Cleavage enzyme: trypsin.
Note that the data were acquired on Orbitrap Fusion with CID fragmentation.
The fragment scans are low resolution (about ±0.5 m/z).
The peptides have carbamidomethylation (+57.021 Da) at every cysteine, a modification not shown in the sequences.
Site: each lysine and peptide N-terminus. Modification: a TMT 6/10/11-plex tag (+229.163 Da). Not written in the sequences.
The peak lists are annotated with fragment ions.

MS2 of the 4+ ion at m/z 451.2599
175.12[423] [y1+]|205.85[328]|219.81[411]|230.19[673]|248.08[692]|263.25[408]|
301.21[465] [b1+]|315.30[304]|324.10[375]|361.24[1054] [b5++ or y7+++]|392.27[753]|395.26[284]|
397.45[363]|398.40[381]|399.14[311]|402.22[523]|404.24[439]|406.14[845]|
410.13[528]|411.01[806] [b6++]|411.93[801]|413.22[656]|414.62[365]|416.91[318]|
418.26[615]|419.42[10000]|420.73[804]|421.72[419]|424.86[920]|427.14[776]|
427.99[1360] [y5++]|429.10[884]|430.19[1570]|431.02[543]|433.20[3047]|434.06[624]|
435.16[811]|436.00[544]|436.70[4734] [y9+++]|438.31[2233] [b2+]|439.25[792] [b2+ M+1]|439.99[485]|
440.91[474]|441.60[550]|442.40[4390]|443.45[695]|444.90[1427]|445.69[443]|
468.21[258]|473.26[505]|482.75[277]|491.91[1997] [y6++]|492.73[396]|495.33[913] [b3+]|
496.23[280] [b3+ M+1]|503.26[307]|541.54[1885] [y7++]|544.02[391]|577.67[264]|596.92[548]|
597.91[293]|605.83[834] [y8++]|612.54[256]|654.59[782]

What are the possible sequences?
AHGPEVQAHNKR
Estimated confidence: 0.99

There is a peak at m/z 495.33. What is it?
Ion b3+ is the peak at m/z 495.33: the first 3 residues (AHG), charge 1+.

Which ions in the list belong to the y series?
y1, y5, y6, y7, y8 and y9.

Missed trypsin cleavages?
1 missed: after K11.